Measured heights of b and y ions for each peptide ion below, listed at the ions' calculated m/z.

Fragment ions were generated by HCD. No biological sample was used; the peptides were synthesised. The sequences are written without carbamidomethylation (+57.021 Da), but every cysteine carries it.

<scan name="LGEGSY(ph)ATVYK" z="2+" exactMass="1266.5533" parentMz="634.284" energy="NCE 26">
<mz_values>147.1128 171.1128 300.1554 310.1761 357.1768 409.2445 444.2089 456.1992 484.7099 510.2922 549.2312 577.7419 581.3293 758.2756 824.3590 859.3234 911.3911 958.3918 968.4125 1097.4551 1121.4551 1154.4766</mz_values>
<intensity_values>14 35 25 39 5 13 2 10 30 12 30 40 16 1 21 2 25 5 100 11 2 47</intensity_values>
<assignment>"y1" "b2" "b3" "y2" "b4" "y3" "b5" "y7^2+" "y8^2+" "y4" "y9^2+" "y10^2+" "y5" "b7" "y6" "b8" "y7" "b9" "y8" "y9" "b10" "y10"</assignment>
</scan>

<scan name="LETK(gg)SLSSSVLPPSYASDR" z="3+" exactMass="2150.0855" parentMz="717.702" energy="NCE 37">
<mz_values>175.1190 243.1339 377.1779 398.1852 446.7116 448.2150 586.3195 611.2784 673.3515 698.3104 786.4356 795.3632 873.4677 892.4159 904.4629 1005.5000 1047.5317</mz_values>
<intensity_values>19 12 4 14 29 5 3 10 3 24 4 48 2 100 3 11 3</intensity_values>
<assignment>"y1" "b2" "y3" "y7^2+" "y8^2+" "y4" "b4" "y5" "b5" "y6" "b6" "y7" "b7" "y8" "y16^2+" "y9" "b9"</assignment>
</scan>

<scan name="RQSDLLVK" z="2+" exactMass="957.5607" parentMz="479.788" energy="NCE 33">
<mz_values>147.1128 246.1812 300.6586 357.2007 359.2653 472.3493 487.2259 600.3100 713.3940 812.4625</mz_values>
<intensity_values>41 24 2 1 3 7 44 69 100 31</intensity_values>
<assignment>"y1" "y2" "b5^2+" "b6^2+" "y3" "y4" "b4" "b5" "b6" "b7"</assignment>
</scan>

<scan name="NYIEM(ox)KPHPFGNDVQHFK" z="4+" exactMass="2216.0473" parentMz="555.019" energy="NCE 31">
<mz_values>147.1128 187.1044 278.1135 294.1812 329.6872 387.2007 391.1976 396.8647 431.2401 472.7329 520.2402 546.2671 559.2987 566.6121 594.7935 609.6263 647.3210 658.3671 663.3229 665.8161 701.6754 711.8493 722.8375 773.3940 775.8968 780.3510 849.4145 887.4370 913.9358 944.4584 1029.4822 1091.5269 1188.5796 1422.6913</mz_values>
<intensity_values>24 3 65 49 24 8 30 11 49 3 8 16 54 16 100 22 62 24 14 5 11 30 8 11 16 27 22 16 24 35 3 11 24 3</intensity_values>
<assignment>"y1" "y4^3+" "b2" "y2" "y5^2+" "y6^2+" "b3" "y10^3+" "y3" "y8^2+" "b4" "y9^2+" "y4" "y14^3+" "y10^2+" "y15^3+" "y16^3+" "y5" "y11^2+" "b11^2+" "y17^3+" "y12^2+" "b12^2+" "y6" "y13^2+" "b13^2+" "y14^2+" "y7" "y15^2+" "y8" "b8" "y9" "y10" "y12"</assignment>
</scan>

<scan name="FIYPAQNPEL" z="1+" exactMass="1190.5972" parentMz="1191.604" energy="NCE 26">
<mz_values>261.1598 358.1973 424.2231 472.2402 521.2758 592.3130 600.2988 720.3715 768.3887 834.4145 931.4672 1060.5098</mz_values>
<intensity_values>3 16 4 10 2 3 7 16 100 46 45 5</intensity_values>
<assignment>"b2" "y3" "b3" "y4" "b4" "b5" "y5" "b6" "y7" "b7" "b8" "b9"</assignment>
</scan>